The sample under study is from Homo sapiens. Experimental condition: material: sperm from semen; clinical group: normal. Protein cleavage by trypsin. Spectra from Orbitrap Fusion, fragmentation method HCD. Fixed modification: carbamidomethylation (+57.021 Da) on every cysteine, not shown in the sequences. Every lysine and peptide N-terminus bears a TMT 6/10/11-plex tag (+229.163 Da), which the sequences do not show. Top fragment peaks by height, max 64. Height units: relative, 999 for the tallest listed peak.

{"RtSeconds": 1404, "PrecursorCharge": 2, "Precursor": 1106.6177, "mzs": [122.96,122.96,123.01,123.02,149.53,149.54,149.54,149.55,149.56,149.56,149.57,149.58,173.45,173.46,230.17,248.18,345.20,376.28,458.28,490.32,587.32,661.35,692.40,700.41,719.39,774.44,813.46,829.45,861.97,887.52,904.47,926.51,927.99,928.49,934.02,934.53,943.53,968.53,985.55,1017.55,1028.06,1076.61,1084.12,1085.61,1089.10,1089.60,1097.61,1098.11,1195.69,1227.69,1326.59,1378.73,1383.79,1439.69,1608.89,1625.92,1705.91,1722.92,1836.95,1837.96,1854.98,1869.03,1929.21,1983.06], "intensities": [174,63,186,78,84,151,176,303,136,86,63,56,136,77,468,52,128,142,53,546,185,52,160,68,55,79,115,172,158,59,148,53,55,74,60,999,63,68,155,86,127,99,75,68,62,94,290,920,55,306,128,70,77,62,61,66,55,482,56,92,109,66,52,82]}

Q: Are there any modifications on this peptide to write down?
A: No, there is none to report.

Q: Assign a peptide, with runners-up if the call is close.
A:
1. DLEIERPILGQNDNK (almost certain, 99%)

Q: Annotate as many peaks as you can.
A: 934.53 is y14++; 1098.11 is precursor-NH3++; 490.32 is y2; 1722.92 is b13; 230.17 is intact tag; 1227.69 is y9; 1097.61 is precursor-H2O++; 587.32 is b3; 829.45 is b5; 692.40 is y10++; 861.97 is b13++; 985.55 is b6; 904.47 is y6; 376.28 is y1; 345.20 is b1; 813.46 is y12++; 1837.96 is b14 iso1; 1017.55 is y7; 1383.79 is y10; 700.41 is b4; 968.53 is b6-NH3; 1625.92 is y12; 1608.89 is y12-NH3; 1836.95 is b14; 719.39 is y4; 1705.91 is b13-NH3; 1195.69 is b8; 458.28 is b2
Likely interfering peptide: GCITIIGGGDTATCCAK/2 at m/z 1107.06, with 661.35 is b4; 774.44 is b5; 887.52 is b6; 1326.59 is y11; 1439.69 is y12